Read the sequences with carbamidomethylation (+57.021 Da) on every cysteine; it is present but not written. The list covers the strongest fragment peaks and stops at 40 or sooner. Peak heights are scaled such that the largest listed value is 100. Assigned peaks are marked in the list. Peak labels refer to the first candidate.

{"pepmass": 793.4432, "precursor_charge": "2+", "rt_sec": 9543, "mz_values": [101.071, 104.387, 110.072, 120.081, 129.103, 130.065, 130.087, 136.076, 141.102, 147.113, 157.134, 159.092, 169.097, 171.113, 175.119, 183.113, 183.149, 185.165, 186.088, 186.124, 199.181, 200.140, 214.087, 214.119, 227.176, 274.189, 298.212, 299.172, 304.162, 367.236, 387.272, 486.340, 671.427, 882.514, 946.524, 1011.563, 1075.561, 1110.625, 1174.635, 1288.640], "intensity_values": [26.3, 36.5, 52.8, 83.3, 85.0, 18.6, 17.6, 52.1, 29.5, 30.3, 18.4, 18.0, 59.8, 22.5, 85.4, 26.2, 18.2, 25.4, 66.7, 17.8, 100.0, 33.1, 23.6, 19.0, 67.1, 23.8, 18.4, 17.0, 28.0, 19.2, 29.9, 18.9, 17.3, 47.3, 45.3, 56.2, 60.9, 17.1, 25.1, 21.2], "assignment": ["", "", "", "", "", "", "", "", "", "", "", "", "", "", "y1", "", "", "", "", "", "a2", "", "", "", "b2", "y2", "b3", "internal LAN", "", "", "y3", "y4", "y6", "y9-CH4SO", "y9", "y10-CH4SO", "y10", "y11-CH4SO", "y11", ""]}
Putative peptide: LLANVEGAM[+15.9949]NAVLVR
Match confidence: 0.99
Not ruled out: nothing close
Molecular formula: C68H120N20O21S | Cleavages seen: 10 of 14 | Species: Bordetella bronchiseptica | Order not fixed by the main ion series: G7-M9, N10-A11

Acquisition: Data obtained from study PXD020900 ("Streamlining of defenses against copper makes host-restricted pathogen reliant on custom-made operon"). In terms of species, the sample is from Bordetella bronchiseptica. Sample details: material: cells; medium: Stainer-Scholte medium. Peptides were generated by digestion with trypsin. The peptides were measured on Q Exactive.